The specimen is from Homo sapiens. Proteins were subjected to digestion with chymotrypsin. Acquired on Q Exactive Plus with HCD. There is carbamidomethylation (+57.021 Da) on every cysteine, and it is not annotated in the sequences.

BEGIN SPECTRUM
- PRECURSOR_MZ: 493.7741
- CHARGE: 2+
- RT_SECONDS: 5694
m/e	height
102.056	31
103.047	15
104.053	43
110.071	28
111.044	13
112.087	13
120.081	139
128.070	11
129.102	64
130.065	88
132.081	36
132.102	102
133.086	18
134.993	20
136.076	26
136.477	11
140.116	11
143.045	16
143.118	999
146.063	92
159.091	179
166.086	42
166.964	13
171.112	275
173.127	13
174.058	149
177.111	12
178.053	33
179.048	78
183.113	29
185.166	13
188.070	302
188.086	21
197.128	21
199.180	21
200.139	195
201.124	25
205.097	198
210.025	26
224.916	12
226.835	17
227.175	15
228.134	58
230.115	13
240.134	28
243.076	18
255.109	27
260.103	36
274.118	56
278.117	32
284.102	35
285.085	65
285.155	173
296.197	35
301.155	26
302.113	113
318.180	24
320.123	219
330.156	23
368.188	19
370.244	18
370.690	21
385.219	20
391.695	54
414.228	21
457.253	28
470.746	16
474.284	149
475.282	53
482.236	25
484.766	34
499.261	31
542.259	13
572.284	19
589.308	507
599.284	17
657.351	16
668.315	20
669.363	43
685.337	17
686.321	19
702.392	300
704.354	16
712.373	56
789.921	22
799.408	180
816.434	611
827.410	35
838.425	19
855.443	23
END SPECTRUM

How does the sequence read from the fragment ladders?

The neutral mass of the precursor (m/z 493.7741, 2+) is 985.534 Da.

y ladder as read from the C-terminus, with water plus a proton (19.018) as the base:
y1 132.102: +113.084 = L/I
y2 318.180: +186.078 = W
y3 474.284: +156.104 = R
y4 589.308: +115.024 = D
y5 702.392: +113.084 = L/I
y6 816.434: +114.042 = N
What is left from the last y ion to MH+: 170.11 = tentatively A + V, or G + L/I, order unknown

In the b series, reading runs from the N-terminus and begins at a proton (1.007):
b2 171.112: +170.105 = tentatively A + V, or G + L/I, order unknown
b3 285.155: +114.043 = N
b? 669.363: +384.208 = a gap of unknown composition
b? 855.443: +186.080 = W
Going from the last b ion to the whole peptide (MH+ minus water): 113.09 = L/I

Partial sequence: [gap 170.105]NLDRWL. L stands for leucine or isoleucine, which have the same mass.

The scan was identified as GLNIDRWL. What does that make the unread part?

170.105 = GL (calculated 170.106)
Its calculated mass is 985.535 Da, and the precursor gives 985.534.

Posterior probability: 0.99
What each peak is: 143.118: a2, 816.434: y6, 589.308: y4, 702.392: y5, 171.112: b2, 200.139: internal-LN-CO, 799.408: y6-NH3, 159.091: imm. W, 285.155: b3, 474.284: y3, 132.102: y1, 228.134: internal-LN, 669.363: b6, 484.766: p-H2O²⁺, 499.261: internal-NIDR, 457.253: y3-NH3, 318.180: y2, 855.443: b7, 385.219: internal-IDR, 572.284: y4-NH3, 838.425: b7-NH3, 112.087: imm. R-NH3